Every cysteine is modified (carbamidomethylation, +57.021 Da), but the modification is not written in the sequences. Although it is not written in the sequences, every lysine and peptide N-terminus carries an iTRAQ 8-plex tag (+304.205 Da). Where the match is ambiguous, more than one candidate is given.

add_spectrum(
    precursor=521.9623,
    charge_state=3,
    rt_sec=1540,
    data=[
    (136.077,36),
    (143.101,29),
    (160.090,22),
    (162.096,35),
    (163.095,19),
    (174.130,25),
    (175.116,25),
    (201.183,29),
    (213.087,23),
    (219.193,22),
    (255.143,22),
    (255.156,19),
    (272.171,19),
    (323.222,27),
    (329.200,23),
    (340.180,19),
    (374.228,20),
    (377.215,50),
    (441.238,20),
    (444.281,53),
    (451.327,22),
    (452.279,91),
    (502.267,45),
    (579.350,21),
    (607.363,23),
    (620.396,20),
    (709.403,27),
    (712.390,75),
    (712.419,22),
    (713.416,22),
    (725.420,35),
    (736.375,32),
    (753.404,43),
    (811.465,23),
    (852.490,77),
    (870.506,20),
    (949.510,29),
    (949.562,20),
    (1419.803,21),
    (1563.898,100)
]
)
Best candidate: RYEVPLETPR, 99%
PTMs: only the fixed ones; Elemental formula: C63[13C]7H114N19[15N]O20; Mass error: -4.6 ppm; Matched intensity: 31%; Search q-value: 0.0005; From protein: Lysosomal alpha-glucosidase (GAA, A0ABI7Z3L8); Species: Felis catus; Precursor neutral mass: 1562.865 Da; Stretches of unproven order: R1-E3, P5-L6, E7-T8
Annotation:
| m/z | ion |
|---|---|
| 852.490 | b4 |
| 712.390 | y6 |
| 377.215 | b3²⁺ |
| 502.267 | y4 |
| 136.077 | Y immonium |
| 725.420 | a3 |
| 175.116 | y1 |
| 811.465 | y7 |
| 255.143 | y2-NH3 |
| 272.171 | y2 |

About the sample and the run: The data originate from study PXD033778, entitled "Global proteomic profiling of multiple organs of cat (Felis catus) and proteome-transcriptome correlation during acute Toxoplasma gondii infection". Organism of origin: Felis catus. Sample conditions: time: 7 days post-infection. The digestion used trypsin. Instrument used: TripleTOF 5600.